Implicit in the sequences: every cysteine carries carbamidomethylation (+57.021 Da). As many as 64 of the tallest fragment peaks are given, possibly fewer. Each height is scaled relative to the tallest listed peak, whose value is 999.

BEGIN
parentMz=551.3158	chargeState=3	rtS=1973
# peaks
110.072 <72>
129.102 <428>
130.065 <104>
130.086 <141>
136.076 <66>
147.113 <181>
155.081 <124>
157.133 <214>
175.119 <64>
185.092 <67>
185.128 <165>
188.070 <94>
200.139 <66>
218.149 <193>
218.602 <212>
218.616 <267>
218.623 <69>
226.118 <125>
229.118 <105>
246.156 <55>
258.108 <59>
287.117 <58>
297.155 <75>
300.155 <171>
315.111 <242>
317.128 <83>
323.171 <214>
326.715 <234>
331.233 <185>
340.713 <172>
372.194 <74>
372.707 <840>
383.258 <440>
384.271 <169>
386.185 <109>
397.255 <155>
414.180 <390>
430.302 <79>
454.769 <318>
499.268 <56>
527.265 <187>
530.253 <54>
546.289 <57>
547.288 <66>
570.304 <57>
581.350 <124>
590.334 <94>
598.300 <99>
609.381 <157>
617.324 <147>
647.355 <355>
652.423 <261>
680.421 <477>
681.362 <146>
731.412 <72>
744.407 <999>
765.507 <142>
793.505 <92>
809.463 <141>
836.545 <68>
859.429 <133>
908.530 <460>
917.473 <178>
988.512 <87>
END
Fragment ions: 129.102 -> y1-H2O | 130.086 -> y1-NH3 | 147.113 -> y1 | 155.081 -> int PG | 157.133 -> int AL-CO | 185.128 -> int AL | 200.139 -> y2-H2O | 218.149 -> y2 | 226.118 -> int PGA | 229.118 -> int LD | 297.155 -> int PGAA | 300.155 -> int ALD | 315.111 -> int PGC | 317.128 -> int GCV | 331.233 -> y3 | 340.713 -> b7 2+ | 372.707 -> y7 2+ | 384.271 -> b3 | 397.255 -> b8 2+ | 414.180 -> int PGCV | 430.302 -> y4 | 454.769 -> b9 2+ | 527.265 -> int PGCVI | 590.334 -> y5 | 598.300 -> int PGCVIA | 609.381 -> b6 | 647.355 -> y6 | 652.423 -> a7 | 680.421 -> b7 | 744.407 -> y7 | 765.507 -> a8 | 793.505 -> b8 | 859.429 -> y8 | 908.530 -> b9
Peptide call: VKRPGAALDPGCVIAK
Confidence in the match: 0.99
Monoisotopic mass: 1650.9239 Da
Precursor error: +1.0 ppm
Matched intensity: 70%
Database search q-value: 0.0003
Protein's organism: Mus musculus
Neutral mass: 1650.926 Da
Specificity: one end was not made by the enzyme
Residues whose order the peaks leave open: V1-R3, P4-A6

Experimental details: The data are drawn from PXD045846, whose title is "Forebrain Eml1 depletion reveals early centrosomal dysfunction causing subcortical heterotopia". Biological source: Mus musculus. Recorded for this sample: strain: Neuro2A; material: cells; genotype: BioID-EML1 T243A mutant; treatment: biotin; dose: 0.05 mM; extract: streptavidin pull-down of biotinylated proteins. Enzyme used for proteolysis: trypsin. The instrument was Q Exactive, and the fragmentation method was HCD.